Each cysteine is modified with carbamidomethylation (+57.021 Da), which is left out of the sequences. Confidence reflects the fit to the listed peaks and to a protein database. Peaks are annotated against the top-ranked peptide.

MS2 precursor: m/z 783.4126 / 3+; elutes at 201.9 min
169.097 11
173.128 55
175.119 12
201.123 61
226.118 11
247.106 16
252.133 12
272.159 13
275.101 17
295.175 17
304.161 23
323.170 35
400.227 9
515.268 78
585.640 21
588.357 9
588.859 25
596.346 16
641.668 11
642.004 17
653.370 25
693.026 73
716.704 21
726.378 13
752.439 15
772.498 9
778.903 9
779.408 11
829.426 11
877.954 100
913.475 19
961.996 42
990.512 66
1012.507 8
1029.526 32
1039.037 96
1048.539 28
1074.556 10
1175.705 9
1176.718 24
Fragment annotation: 169.097 [internal-AP]; 173.128 [a2+]; 175.119 [y1+]; 201.123 [b2+]; 226.118 [internal-APG]; 252.133 [internal-PGP]; 272.159 [b3+]; 304.161 [y2+]; 323.170 [internal-APGP]; 515.268 [y8++]; 693.026 [y18+++]; 716.704 [y19+++]; 726.378 [internal-PTWLLD]; 778.903 [y12++]; 779.408 [y12++ iso1]; 829.426 [y13++]; 877.954 [y14++]; 913.475 [y15++]; 961.996 [y16++]; 990.512 [y17++]; 1012.507 [y8-NH3+]; 1029.526 [y8+]; 1039.037 [y18++]; 1074.556 [y19++]
Leading candidate: SLAPGPAPTWLLDPTRLEEER, 99%
Elemental formula: C105H166N28O33
Calculated mass: 2347.2172 Da
Intensity explained: 76%
Cleavages seen: 11 of 20
Protein match: Exosome complex component MTR3 (EXOSC6, Q5RKV6)
Residues: 186-206
Observed mass: 2347.216 Da

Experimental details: Origin (species): Homo sapiens. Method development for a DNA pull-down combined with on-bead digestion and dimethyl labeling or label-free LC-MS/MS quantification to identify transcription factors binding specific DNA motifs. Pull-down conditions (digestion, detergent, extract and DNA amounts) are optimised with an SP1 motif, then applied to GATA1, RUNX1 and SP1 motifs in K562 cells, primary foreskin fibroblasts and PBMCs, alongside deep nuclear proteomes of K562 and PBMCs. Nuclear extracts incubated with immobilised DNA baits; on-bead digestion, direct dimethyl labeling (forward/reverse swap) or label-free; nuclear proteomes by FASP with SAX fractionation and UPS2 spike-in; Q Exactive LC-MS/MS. Fragmented by HCD.